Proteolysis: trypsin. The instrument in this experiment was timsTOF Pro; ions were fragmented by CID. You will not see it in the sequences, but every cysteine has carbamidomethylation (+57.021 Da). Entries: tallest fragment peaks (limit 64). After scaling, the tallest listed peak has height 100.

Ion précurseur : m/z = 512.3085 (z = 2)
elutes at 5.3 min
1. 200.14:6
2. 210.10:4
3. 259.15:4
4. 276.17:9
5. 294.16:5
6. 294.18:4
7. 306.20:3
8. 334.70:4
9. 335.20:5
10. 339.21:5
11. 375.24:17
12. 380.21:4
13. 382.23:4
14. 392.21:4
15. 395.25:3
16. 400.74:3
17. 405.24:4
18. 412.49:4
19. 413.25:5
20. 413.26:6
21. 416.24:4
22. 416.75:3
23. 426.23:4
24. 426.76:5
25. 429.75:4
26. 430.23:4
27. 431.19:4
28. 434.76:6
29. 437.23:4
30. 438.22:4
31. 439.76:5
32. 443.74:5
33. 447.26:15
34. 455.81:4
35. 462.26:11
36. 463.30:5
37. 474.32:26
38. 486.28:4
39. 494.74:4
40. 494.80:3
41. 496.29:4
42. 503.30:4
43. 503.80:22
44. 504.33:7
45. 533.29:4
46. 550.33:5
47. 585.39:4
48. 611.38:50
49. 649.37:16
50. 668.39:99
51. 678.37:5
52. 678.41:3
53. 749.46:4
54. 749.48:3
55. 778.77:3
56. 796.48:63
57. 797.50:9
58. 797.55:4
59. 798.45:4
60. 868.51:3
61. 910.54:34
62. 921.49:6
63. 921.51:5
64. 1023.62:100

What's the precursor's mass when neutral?
First m/z − 1.00728, then × 2: 1022.602 Da.

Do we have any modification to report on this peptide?
Modifications to report: none.

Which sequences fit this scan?
LNKGHVVTR, very strong

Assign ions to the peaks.
200.14  a2
259.15  y2-NH3
276.17  y2
334.70  y6 2+
339.21  b3-NH3
375.24  y3
395.25  b4-H2O
413.25  b4
416.24  b8-H2O 2+
416.75  b8-NH3 2+
447.26  y8-NH3 2+
474.32  y4
503.30  precursor-H2O 2+
503.80  precursor-NH3 2+
533.29  b5-NH3
649.37  b6
668.39  y6
796.48  y7
910.54  y8
1023.62  precursor